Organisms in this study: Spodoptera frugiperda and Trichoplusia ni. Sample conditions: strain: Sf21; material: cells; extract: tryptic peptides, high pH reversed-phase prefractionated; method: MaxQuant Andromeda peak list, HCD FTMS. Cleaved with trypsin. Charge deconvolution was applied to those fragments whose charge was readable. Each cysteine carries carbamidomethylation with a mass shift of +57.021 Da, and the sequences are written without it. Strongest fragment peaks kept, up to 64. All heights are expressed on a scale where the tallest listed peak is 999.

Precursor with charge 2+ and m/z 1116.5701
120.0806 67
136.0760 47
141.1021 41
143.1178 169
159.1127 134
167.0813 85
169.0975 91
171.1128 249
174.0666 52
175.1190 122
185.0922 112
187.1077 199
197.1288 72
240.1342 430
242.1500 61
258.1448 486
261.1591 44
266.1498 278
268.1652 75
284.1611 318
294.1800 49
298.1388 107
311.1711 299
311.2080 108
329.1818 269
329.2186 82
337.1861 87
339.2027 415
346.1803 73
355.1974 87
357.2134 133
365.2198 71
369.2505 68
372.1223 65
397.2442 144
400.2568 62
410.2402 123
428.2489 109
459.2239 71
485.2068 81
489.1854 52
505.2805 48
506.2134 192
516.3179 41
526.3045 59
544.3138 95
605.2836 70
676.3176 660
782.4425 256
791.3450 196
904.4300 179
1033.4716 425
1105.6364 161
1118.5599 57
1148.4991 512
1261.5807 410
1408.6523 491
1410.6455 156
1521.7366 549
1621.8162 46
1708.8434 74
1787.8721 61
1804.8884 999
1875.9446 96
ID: AVSVAPSVLFIDEIDAVCGNR - 99%
PTMs: only the fixed ones
Chemical formula: C97H158N26O32S
Monoisotopic mass: 2231.1256 Da
Error: +0.0 ppm
Intensity explained: 78%
Bonds covered: 16 of 20
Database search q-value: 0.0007
Organism: Spodoptera frugiperda
Measured neutral mass: 2231.126 Da
Peak labels:
120.0806 67 imm F
136.0760 47 none
141.1021 41 internal AP-CO
143.1178 169 a2
159.1127 134 internal VS-CO
167.0813 85 internal PS-H2O
169.0975 91 internal AP
171.1128 249 b2
174.0666 52 none
175.1190 122 y1
185.0922 112 internal PS
187.1077 199 internal VS
197.1288 72 none
240.1342 430 b3-H2O
242.1500 61 none
258.1448 486 b3
261.1591 44 internal LF
266.1498 278 internal PSV-H2O
268.1652 75 internal VAP
284.1611 318 internal PSV
294.1800 49 none
298.1388 107 none
311.1711 299 none
311.2080 108 none
329.1818 269 none
329.2186 82 a4
337.1861 87 none
339.2027 415 b4-H2O
346.1803 73 y3
355.1974 87 internal SVAP
357.2134 133 b4
365.2198 71 none
369.2505 68 none
372.1223 65 none
397.2442 144 internal PSVL
400.2568 62 a5
410.2402 123 b5-H2O
428.2489 109 b5
459.2239 71 none
485.2068 81 none
489.1854 52 y4-NH3
505.2805 48 none
506.2134 192 y4
516.3179 41 none
526.3045 59 none
544.3138 95 internal PSVLF
605.2836 70 y5
676.3176 660 y6
782.4425 256 none
791.3450 196 y7
904.4300 179 y8
1033.4716 425 y9
1105.6364 161 none
1118.5599 57 none
1148.4991 512 y10
1261.5807 410 y11
1408.6523 491 y12
1410.6455 156 none
1521.7366 549 y13
1621.8162 46 none
1708.8434 74 none
1787.8721 61 y16-NH3
1804.8884 999 y16
1875.9446 96 none